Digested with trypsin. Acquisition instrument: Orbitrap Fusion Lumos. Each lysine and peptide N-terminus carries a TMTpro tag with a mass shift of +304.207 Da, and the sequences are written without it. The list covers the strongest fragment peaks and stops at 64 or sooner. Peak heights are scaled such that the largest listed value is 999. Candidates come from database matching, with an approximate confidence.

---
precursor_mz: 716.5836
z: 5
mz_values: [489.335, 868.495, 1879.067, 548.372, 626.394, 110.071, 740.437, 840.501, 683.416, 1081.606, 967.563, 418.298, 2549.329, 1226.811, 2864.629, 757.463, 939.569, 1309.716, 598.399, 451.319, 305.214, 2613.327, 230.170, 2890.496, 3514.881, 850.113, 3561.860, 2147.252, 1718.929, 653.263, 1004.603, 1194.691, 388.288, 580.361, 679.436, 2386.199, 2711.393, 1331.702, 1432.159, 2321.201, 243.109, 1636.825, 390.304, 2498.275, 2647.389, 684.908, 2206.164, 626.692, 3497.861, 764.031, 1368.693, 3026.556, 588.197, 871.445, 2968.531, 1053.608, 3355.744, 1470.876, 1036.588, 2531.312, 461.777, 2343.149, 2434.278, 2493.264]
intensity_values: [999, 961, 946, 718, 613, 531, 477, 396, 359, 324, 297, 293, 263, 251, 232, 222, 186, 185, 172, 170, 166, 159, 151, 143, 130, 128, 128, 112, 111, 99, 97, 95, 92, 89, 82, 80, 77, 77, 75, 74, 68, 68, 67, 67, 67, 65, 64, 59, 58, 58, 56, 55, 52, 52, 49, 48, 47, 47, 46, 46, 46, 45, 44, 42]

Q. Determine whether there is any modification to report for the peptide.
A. Yes, it has oxidation on M11.

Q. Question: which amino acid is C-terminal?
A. Lysine (K)

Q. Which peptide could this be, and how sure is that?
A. LAHGGQVNLDM[+15.9949]EDHRDEDFVKPK, 99%

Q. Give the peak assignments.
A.
- Imm-H, 110.071
- internal-GGQ, 243.109
- cleaved tag, 305.214
- a1, 390.304
- b1, 418.298
- y1, 451.319
- b2, 489.335
- y2, 548.372
- a3, 598.399
- b3, 626.394
- b4, 683.416
- b5, 740.437
- a6, 840.501
- b6, 868.495
- y16^3, 871.445
- a7, 939.569
- b7, 967.563
- a8, 1053.608
- b8, 1081.606
- b9, 1194.691
- y5, 1226.811
- b10, 1309.716
- y7, 1470.876
- b13-CH4SO, 1636.825
- y10, 1879.067
- y13-CH4SO, 2206.164
- y14-CH4SO, 2321.201
- y15-CH4SO, 2434.278
- y15, 2498.275
- y17-CH4SO, 2647.389
- y17, 2711.393
- y21-CH4SO, 3026.556

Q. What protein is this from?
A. NSFL1 cofactor p47 (Nsfl1c, Q9CZ44), residues 225 to 247.

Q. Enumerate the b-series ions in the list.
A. b1, b2, b3, b4, b5, b6, b7, b8, b9 and b10.

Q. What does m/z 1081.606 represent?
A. What appears at m/z 1081.606 is b8, namely the first 8 residues (LAHGGQVN), charge 1+.

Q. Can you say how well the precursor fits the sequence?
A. The m/z calculates to 716.5827, so the error is +1.3 ppm.